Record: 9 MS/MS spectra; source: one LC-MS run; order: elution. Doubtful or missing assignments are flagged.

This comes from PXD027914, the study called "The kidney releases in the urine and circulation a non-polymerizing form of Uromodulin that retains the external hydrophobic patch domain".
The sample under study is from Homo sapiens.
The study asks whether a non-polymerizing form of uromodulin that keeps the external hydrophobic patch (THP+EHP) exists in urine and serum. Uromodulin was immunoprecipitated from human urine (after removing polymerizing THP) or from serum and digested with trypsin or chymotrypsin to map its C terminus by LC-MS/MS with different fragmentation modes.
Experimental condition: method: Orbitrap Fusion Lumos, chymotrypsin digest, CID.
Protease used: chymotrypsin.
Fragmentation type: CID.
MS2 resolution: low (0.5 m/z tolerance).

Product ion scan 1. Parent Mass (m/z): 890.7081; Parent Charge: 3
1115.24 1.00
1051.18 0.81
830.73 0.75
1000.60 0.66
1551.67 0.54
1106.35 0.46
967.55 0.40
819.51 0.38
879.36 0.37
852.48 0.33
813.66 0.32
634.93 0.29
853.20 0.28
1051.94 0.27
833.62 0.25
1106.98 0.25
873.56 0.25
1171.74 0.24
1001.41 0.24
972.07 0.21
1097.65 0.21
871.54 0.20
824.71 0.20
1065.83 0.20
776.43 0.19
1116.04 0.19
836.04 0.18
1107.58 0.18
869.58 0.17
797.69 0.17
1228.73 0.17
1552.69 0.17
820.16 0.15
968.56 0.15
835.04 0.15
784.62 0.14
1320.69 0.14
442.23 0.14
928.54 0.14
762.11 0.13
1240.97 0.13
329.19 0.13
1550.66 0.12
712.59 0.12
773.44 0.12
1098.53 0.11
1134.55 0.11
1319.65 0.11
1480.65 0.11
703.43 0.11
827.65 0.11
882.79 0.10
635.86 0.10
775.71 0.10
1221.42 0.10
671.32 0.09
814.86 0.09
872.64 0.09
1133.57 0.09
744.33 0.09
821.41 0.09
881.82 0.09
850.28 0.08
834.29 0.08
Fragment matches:
b3: 329.19
b4: 442.23
y11++: 634.93
b6: 671.32
y22+++: 819.51
y23+++: 852.48
b16++: 869.58
y15++: 871.54
y16++: 928.54
y17++: 972.07
y18++ or b10: 1000.60
y19++: 1051.18
y20++: 1115.24
y21++: 1171.74
y22++: 1228.73
Best hit: DVNIQTGSNAC[Carbamidomethyl]NQPTHPNGDC[Carbamidomethyl]SHF
Reliability: 99%
Molecular formula: C107H160N36O41S2
Precursor error: +1.6 ppm
Explained intensity: 35%
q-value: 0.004
Observed mass: 2669.102 Da

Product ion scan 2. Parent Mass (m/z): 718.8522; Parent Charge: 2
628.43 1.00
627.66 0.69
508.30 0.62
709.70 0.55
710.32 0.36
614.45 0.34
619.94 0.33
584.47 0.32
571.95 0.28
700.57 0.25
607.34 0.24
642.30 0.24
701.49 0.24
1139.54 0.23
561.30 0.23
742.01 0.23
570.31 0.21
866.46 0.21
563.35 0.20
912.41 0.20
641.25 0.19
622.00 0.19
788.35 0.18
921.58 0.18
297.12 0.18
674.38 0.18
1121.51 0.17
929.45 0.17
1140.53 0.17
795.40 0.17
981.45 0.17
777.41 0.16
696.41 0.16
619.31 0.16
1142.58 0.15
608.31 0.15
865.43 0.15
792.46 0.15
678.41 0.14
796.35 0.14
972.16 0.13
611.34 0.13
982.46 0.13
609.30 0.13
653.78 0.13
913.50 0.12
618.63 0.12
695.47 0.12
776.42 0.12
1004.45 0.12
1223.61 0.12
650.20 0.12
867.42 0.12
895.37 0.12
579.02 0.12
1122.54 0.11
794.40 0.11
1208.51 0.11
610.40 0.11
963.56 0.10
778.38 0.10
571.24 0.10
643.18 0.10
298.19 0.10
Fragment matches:
y4: 508.30
y5: 607.34
b12++: 628.43
y6: 678.41
prec-H2O++: 709.70
y7: 792.46
b9-NH3: 912.41
b9-NH3 isotope: 913.50
y8: 921.58
b9: 929.45
b11: 1142.58
y11: 1223.61
Best hit: VNGNMENAVGRLY
Reliability: 99%
Molecular formula: C60H97N19O20S
Precursor error: +1.4 ppm
Explained intensity: 28%
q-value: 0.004
Observed mass: 1435.690 Da

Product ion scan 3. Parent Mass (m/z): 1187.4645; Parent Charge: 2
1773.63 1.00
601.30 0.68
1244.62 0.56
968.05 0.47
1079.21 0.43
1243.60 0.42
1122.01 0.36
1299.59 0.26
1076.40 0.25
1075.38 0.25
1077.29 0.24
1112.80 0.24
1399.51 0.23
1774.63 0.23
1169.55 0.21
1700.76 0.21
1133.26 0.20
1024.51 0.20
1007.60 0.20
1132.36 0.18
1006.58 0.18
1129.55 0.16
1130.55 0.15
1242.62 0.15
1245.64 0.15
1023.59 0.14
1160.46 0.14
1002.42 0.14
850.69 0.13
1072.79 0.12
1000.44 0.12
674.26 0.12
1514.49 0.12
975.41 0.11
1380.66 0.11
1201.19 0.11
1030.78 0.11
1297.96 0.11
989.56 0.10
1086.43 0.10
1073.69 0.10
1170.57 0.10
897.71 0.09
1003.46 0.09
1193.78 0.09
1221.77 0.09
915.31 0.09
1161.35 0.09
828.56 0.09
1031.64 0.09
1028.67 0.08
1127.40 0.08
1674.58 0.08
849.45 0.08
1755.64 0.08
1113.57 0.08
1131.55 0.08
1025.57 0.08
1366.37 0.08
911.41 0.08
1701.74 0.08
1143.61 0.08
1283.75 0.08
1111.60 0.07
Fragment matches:
y6: 601.30
b5: 674.26
b8: 915.31
y9: 975.41
b18++: 1000.44
b9: 1075.38
b20++: 1086.43
b21++: 1122.01
b10: 1132.36
y12: 1242.62
y13: 1299.59
b13: 1399.51
b14: 1514.49
b15: 1674.58
y17: 1700.76
y17 isotope: 1701.74
b16-H2O: 1755.64
b16: 1773.63
b16 isotope: 1774.63
Best hit: HC[Carbamidomethyl]EC[Carbamidomethyl]SPGSC[Carbamidomethyl]GPGLDC[Carbamidomethyl]VPEGDAL
Reliability: 99%
Molecular formula: C93H144N28O37S4
Precursor error: +0.6 ppm
Explained intensity: 39%
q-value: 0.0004
Observed mass: 2372.914 Da

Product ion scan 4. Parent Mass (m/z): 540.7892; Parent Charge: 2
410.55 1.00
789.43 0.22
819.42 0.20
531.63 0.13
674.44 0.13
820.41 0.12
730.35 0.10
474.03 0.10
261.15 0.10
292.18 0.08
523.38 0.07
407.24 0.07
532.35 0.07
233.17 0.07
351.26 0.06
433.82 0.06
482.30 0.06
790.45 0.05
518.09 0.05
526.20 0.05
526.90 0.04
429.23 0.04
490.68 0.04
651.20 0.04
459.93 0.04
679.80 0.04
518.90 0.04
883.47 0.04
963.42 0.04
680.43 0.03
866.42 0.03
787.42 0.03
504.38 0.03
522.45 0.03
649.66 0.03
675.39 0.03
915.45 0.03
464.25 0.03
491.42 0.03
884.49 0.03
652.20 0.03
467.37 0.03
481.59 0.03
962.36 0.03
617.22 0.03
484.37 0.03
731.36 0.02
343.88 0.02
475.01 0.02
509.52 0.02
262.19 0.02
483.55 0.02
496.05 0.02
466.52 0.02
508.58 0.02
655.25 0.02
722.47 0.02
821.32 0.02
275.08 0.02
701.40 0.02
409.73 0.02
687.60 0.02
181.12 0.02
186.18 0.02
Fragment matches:
b2: 292.18
y3: 351.26
b3: 407.24
y4: 464.25
b4: 504.38
prec-H2O++: 531.63
y6: 674.44
y6 isotope: 675.39
b6: 730.35
b6 isotope: 731.36
b7: 787.42
y7: 789.43
y7 isotope: 790.45
b8: 915.45
Best hit: YQDPLLGKF
Reliability: 99%
Molecular formula: C52H77N11O14
Precursor error: -1.2 ppm
Explained intensity: 25%
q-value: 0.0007
Observed mass: 1079.564 Da

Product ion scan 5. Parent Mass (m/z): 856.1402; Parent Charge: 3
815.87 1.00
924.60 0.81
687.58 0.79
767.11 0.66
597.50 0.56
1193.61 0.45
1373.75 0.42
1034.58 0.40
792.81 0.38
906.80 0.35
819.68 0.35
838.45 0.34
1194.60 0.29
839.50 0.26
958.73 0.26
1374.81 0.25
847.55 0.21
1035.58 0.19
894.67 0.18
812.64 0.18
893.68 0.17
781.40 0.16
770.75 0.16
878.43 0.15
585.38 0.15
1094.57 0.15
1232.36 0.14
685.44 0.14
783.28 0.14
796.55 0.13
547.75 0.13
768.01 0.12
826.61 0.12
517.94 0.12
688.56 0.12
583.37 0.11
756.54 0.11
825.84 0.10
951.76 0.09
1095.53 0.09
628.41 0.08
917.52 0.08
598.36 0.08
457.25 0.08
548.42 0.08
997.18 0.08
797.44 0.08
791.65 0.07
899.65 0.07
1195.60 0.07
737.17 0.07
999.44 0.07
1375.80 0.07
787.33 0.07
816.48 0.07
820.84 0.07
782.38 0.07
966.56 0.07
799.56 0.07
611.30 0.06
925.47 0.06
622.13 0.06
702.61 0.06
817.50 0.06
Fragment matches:
y10++: 517.94
b11++: 547.75
b12++: 597.50
y13++: 687.58
b14++: 702.61
y14++: 737.17
b15++: 767.11
y7: 781.40
y7 isotope: 782.38
b24+++: 812.64
b16++: 815.87
y8: 838.45
b18++: 893.68
b10: 966.56
y10: 1034.58
y10 isotope: 1035.58
b11: 1094.57
b11 isotope: 1095.53
b12: 1193.61
b12 isotope: 1194.60
y13: 1373.75
y13 isotope: 1374.81
Best hit: RGVPEGAELGQVPLEPVGPPERGLL
Reliability: 90%
Molecular formula: C114H188N32O35
Precursor error: +2.8 ppm
Explained intensity: 52%
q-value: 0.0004
Observed mass: 2565.399 Da

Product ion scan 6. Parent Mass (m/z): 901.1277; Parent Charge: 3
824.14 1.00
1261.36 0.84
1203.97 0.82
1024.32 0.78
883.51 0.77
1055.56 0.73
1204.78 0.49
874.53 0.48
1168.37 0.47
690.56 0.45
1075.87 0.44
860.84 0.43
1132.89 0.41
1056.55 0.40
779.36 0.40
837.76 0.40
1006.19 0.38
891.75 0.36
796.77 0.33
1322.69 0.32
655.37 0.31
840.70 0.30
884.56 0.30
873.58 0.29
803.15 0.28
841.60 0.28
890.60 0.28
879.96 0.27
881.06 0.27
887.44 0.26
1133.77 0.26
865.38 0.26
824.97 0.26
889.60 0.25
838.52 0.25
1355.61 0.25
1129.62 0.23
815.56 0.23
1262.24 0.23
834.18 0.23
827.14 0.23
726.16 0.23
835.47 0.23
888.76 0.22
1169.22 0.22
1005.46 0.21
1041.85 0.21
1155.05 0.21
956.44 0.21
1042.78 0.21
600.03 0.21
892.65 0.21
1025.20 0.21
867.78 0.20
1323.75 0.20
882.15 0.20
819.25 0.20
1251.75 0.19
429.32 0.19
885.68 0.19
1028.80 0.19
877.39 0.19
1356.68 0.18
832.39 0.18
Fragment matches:
b7: 655.37
y12++: 690.56
y13++: 726.16
y15++: 824.14
y16++: 873.58
b10: 956.44
y19++: 1024.32
b11: 1055.56
b11 isotope: 1056.55
b21++: 1075.87
b22++: 1132.89
b23++: 1168.37
b24++: 1203.97
b13 or b25-H2O++: 1251.75
b14: 1322.69
b14 isotope: 1323.75
Best hit: TAPGSQLPGFVPVAPIC[Carbamidomethyl]TDKINAANY
Reliability: 90%
Molecular formula: C121H189N31O37S
Precursor error: +1.2 ppm
Explained intensity: 35%
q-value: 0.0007
Observed mass: 2700.361 Da

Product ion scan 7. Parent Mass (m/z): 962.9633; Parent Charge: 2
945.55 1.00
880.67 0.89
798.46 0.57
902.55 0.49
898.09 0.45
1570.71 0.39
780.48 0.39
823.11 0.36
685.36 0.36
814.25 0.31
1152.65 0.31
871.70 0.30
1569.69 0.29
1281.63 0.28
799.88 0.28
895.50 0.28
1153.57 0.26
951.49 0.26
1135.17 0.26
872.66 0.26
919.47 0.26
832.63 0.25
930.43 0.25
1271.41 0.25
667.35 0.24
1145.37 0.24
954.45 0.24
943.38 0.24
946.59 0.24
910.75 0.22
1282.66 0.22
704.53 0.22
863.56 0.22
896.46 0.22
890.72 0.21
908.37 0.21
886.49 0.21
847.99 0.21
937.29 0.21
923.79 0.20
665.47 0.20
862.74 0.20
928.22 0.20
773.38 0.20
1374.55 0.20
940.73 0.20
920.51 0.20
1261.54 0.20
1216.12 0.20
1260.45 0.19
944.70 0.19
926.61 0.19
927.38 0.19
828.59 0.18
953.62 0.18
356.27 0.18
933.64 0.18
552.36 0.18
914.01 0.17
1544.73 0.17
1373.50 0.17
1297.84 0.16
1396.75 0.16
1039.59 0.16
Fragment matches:
b3: 356.27
b5: 552.36
b6: 665.47
y6: 773.38
b7: 780.48
b15++: 823.11
b16++: 880.67
y7: 886.49
b8: 895.50
b10: 1039.59
y10: 1145.37
b11: 1152.65
b11 isotope: 1153.57
y11: 1260.45
b12: 1281.63
b12 isotope: 1282.66
y12: 1373.50
b13: 1396.75
y14: 1569.69
Best hit: KQVPVLDDGSLEDFTDF
Reliability: 99%
Molecular formula: C86H129N19O31
Precursor error: +1.0 ppm
Explained intensity: 30%
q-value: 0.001
Observed mass: 1923.912 Da

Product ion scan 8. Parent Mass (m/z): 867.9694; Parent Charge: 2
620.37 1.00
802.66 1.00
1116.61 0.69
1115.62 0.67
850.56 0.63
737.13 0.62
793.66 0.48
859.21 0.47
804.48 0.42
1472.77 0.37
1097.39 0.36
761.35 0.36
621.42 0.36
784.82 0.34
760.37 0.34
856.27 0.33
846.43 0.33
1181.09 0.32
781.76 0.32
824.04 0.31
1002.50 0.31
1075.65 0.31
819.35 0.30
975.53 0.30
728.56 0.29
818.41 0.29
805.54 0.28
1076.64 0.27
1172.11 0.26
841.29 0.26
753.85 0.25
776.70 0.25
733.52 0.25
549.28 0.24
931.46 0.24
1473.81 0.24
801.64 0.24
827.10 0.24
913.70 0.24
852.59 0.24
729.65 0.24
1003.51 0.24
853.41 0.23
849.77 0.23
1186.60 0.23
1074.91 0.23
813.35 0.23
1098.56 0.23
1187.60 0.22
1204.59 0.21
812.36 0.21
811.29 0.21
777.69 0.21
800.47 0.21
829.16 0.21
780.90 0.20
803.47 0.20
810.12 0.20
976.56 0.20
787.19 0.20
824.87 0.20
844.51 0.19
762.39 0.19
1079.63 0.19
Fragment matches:
y5: 549.28
y6: 620.37
y6 isotope: 621.42
y7: 733.52
b16++: 737.13
b9-H2O: 800.47
b17++: 802.66
y8: 804.48
y8 isotope: 805.54
b9: 818.41
prec-H2O++: 859.21
b10: 931.46
b11: 1002.50
b11 isotope: 1003.51
y11: 1075.65
b12: 1115.62
b13: 1186.60
y12: 1204.59
b16: 1472.77
b16 isotope: 1473.81
Best hit: STTGALESAIAIATGKML
Reliability: 99%
Molecular formula: C74H131N19O26S
Precursor error: +0.5 ppm
Explained intensity: 40%
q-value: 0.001
Observed mass: 1733.924 Da

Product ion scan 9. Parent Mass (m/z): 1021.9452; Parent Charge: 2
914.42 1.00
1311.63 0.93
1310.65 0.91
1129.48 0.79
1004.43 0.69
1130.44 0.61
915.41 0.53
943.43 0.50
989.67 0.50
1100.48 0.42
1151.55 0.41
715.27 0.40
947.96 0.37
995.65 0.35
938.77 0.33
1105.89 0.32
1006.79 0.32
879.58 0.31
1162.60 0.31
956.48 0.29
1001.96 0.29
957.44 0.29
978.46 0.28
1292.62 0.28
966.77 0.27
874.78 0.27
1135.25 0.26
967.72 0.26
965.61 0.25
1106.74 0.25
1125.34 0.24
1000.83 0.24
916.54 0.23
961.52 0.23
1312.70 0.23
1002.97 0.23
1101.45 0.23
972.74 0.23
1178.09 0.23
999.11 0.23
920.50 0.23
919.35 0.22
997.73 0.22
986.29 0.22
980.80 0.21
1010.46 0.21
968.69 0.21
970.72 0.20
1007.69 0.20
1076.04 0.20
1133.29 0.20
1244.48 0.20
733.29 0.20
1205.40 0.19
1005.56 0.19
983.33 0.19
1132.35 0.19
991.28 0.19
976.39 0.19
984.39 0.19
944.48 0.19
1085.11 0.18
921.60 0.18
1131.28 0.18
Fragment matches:
b8-H2O: 715.27
b8: 733.29
y8: 914.42
y8 isotope: 915.41
b10: 943.43
b10 isotope: 944.48
y9: 1100.48
y9 isotope: 1101.45
b11: 1129.48
b11 isotope: 1130.44
b12: 1244.48
y11-H2O: 1292.62
y11: 1310.65
y11 isotope: 1311.63
Best hit: [Gln->pyro-Glu]-QGVGSSSM[Oxidation]PLWDFQGSTM[Oxidation]L
Reliability: 60%
Observed mass: 2041.876 Da